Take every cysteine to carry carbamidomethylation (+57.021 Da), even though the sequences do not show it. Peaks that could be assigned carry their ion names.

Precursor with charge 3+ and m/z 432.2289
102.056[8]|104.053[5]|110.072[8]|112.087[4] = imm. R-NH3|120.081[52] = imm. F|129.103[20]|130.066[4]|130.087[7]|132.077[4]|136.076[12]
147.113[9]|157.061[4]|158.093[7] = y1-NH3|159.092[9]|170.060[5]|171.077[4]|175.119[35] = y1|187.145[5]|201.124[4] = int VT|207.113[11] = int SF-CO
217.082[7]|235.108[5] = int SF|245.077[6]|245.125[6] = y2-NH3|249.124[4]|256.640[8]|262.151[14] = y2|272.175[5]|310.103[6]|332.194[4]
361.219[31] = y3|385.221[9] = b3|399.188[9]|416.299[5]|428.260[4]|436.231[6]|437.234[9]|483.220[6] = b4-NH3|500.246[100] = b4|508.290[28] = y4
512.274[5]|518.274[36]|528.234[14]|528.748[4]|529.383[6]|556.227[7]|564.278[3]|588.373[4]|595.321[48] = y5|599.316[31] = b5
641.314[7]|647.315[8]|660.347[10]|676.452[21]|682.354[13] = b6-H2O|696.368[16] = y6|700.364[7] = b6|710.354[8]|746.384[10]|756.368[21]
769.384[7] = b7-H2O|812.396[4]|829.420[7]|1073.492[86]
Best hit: RIDDVTSFVSR
Reliability: 0.99
PTMs: none
Calculated monoisotopic mass: 1293.6677 Da
Precursor error: -2.2 ppm
Explained intensity: 50%
Bonds covered: 8 of 10
Precursor neutral mass: 1293.665 Da
Residues the ladder does not order: R1-D3

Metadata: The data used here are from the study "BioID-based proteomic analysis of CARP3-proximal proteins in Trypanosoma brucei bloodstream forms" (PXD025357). The specimen is from Trypanosoma brucei. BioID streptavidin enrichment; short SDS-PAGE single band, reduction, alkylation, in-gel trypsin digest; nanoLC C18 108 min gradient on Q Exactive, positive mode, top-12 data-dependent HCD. Sample conditions: material: cells; time: bloodstream form. Cleaved with trypsin. Instrument for these spectra: Q Exactive. Fragment peaks have been charge-reduced to 1+ wherever their charge could be determined.